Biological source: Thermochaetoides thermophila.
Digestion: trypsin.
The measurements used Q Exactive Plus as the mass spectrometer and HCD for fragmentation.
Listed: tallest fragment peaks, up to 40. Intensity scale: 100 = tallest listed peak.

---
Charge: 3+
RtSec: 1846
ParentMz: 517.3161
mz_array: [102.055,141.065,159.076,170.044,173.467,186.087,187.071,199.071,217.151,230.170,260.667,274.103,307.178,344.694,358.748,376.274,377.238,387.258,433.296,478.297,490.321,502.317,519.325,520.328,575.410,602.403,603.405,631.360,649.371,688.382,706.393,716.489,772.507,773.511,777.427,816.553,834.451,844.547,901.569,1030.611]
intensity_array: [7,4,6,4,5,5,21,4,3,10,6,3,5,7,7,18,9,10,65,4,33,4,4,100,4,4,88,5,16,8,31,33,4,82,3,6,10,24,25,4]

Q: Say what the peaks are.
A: 102.06 = imm. E | 159.08 = internal GE-28 | 186.09 = internal GAG | 187.07 = internal GE | 217.15 = y2^2 | 230.17 = intact tag | 260.67 = y3^2 | 274.10 = internal GES | 344.69 = y5-18^2 | 376.27 = y1 | 377.24 = b1 | 433.30 = y2 | 490.32 = b2 | 502.32 = y3-18 | 520.33 = y3 | 575.41 = a3 | 603.41 = b3 | 631.36 = y4-18 | 649.37 = y4 | 688.38 = y5-18 | 706.39 = y5 | 716.49 = b4 | 773.51 = b5 | 777.43 = y6 | 816.55 = a6 | 834.45 = y7 | 844.55 = b6 | 901.57 = b7 | 1030.61 = b8

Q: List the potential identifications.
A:
#1 [+229.1629]-FLLLGAGESGK[+229.1629]: 99%

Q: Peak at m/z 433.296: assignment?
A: m/z 433.296 represents y2, namely the last 2 residues (GK), charge 1+.

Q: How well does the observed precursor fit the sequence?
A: Calc. m/z 517.3167, error -1.1 ppm.

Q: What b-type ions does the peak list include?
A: b1, b2, b3, b4, b5, b6, b7 and b8.

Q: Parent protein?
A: Guanine nucleotide-binding protein alpha-like protein (CTHT_0062580, G0SE63, Chaetomium thermophilum), residues 38 to 48.